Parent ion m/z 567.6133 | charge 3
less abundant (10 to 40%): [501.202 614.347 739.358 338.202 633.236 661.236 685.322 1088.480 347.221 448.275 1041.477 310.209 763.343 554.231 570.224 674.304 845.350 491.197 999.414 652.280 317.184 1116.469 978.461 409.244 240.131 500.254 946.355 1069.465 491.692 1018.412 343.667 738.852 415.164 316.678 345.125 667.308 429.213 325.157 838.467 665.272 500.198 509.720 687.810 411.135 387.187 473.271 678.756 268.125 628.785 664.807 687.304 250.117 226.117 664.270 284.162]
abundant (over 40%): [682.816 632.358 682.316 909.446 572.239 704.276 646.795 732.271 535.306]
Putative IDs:
* (pyro)-ELLANRDDC(cam)PSTVTK (prob. 0.75)
* anything else (prob. 0.25)
Neutral mass: 1699.818 Da
Fragment ions: {"310.209": "a3+", "316.678": "y6++", "338.202": "b3+", "347.221": "y3+", "409.244": "b4+", "448.275": "y4+", "501.202": "internal NRDD", "535.306": "y5+", "614.347": "y6-H2O+", "632.358": "y6+", "646.795": "y11++", "682.316": "y12++", "682.816": "y12++ isotope", "738.852": "y13++", "909.446": "b8+", "1041.477": "a9+", "1069.465": "b9+"}

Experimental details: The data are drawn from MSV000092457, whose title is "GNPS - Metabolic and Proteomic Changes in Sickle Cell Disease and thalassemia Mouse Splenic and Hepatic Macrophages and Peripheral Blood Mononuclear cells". The specimen is from Mus musculus. The sample: material: spleen macrophages; health: beta-thalassemia; genotype: Hbbth3/+ (heterozygous beta1/beta2 globin deletion). Digestion protease: trypsin. Data were collected on timsTOF Pro 2.